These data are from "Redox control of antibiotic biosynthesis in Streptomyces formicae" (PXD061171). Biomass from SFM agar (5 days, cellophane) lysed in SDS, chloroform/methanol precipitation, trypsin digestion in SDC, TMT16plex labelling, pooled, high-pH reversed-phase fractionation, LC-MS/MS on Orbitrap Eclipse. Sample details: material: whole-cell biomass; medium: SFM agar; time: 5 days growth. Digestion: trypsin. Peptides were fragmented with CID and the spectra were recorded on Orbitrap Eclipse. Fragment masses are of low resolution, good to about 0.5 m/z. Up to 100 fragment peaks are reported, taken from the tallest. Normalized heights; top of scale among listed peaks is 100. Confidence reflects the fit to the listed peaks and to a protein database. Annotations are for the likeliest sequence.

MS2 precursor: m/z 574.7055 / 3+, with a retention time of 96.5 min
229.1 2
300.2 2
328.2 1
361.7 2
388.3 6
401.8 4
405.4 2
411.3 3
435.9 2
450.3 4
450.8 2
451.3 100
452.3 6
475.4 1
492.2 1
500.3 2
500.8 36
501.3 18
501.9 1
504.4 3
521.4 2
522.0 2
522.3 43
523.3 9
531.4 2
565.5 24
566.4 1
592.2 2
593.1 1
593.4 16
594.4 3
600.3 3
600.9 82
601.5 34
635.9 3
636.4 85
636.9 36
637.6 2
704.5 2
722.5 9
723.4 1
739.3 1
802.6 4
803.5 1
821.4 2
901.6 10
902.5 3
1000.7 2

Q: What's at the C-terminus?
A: Lysine (K).

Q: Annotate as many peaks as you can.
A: 451.3 (y1 +K[TMTpro]), 522.3 (y2 +A), 593.4 (y3 +A), 722.5 (y4 +E), 411.3 (y5^2 +V), 802.6 (b5), 401.8 (b5^2), 901.6 (b6 +V), 1000.7 (b7 +V), 500.8 (b7^2), 565.5 (b8^2 +E), 600.9 (b9^2 +A), 636.4 (b10^2 +A), 504.4 (y2-H2O), 600.3 (b3-H2O), 452.3 (y1 M+1), 523.3 (y2 M+1), 594.4 (y3 M+1), 723.4 (y4 M+1), 803.5 (b5 M+1)

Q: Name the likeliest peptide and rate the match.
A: [TMTpro]-LISALVVEAAK[TMTpro]
Confidence: very high

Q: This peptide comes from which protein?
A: 3-hydroxybutyryl-CoA dehydrogenase, 3-hydroxyacyl-CoA dehydrogenase (KY5_5502, A0A291QFE2), residues 192 to 202 (shared; other genes: 1).

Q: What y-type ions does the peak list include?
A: y1, y2, y3, y4 and y5.